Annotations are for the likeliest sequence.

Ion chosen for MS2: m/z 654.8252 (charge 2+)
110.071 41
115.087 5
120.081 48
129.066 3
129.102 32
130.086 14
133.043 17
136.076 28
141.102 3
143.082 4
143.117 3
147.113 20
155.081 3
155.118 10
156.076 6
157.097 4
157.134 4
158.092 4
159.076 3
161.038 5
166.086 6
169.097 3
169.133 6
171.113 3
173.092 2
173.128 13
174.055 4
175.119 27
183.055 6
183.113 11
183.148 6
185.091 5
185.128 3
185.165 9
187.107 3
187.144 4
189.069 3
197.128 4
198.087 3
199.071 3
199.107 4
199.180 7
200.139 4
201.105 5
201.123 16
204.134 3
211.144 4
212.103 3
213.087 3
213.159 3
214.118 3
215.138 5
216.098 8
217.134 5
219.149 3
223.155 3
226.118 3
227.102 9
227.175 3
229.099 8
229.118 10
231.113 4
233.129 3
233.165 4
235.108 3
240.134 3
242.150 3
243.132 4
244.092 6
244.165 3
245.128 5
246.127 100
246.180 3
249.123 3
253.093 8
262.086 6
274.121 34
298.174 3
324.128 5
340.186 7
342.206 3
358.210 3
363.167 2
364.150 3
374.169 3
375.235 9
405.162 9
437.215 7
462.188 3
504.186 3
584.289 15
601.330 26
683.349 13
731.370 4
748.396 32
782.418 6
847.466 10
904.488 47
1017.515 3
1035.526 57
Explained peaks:
175.12 y(1) +R
375.24 y(3) +IS
601.33 y(5) +PE
748.40 y(6) +F
847.47 y(7) +V
904.49 y(8) +G
1035.53 y(9) +M
274.12 b(2) +C(+57.02)L
405.16 b(3) +M
462.19 b(4) +G
158.09 y(1)-NH3
358.21 y(3)-NH3
731.37 y(6)-NH3
1017.52 y(9)-H2O
133.04 a(1)
246.13 a(2)
129.10 int GV-CO
157.10 int GV
173.13 int IS-CO
183.11 int IS-H2O
189.07 int MG
199.11 int PE-CO
201.12 int IS
215.14 int EI-CO
217.13 int FP-CO
227.10 int PE
243.13 int EI
245.13 int FP
340.19 int PEI
374.17 int FPE
120.08 immonium F
Rank 1: C(+57.02)LMGVFPEISR
Confidence: very high, 99%
Calculated monoisotopic mass: 1307.6366 Da
Mass error: -0.6 ppm
Bonds covered: 7 of 10
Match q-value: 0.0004
Precursor neutral mass: 1307.636 Da
Termini: one end was not made by the enzyme
Order not shown by the fragments: C1-L2, P7-E8, I9-S10

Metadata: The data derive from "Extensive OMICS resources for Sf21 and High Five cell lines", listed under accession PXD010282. The study covers Spodoptera frugiperda and Trichoplusia ni. Conditions of this sample: strain: Sf21; material: cells; extract: tryptic peptides, high pH reversed-phase prefractionated; method: MaxQuant Andromeda peak list, HCD FTMS. Proteolysis: trypsin. Fragments with a clear isotope pattern were recalculated as singly charged ions.